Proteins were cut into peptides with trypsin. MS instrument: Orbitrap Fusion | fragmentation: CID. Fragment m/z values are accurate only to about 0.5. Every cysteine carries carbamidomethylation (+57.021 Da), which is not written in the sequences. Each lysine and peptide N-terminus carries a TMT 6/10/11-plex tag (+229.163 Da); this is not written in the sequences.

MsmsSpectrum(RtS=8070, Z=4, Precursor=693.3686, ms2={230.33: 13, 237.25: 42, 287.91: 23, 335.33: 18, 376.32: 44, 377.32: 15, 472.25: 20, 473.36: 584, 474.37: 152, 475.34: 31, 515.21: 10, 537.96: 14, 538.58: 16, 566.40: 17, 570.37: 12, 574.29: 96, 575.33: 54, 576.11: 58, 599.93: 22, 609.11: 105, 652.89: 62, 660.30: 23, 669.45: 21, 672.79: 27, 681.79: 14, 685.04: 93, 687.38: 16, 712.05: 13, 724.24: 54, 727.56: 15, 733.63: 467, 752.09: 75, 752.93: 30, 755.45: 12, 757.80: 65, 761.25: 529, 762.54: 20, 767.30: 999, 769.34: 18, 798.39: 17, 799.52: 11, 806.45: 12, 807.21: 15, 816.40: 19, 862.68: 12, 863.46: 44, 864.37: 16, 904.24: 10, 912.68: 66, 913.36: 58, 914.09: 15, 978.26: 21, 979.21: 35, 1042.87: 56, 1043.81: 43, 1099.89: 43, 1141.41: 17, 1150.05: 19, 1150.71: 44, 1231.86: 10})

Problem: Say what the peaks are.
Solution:
376.32: y1 +K
473.36: y2 +P
237.25: y2^2
574.29: y3 +T
287.91: y3^2
912.68: b13^2
609.11: b13^3
978.26: b14^2 +M
669.45: y4-18
377.32: y1 M+1
474.37: y2 M+1

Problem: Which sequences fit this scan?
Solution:
1. ILNFMMENHHDIVMELTPK (prob. 99%)

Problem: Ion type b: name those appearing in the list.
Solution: b13 and b14.

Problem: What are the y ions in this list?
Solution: y1, y2 and y3.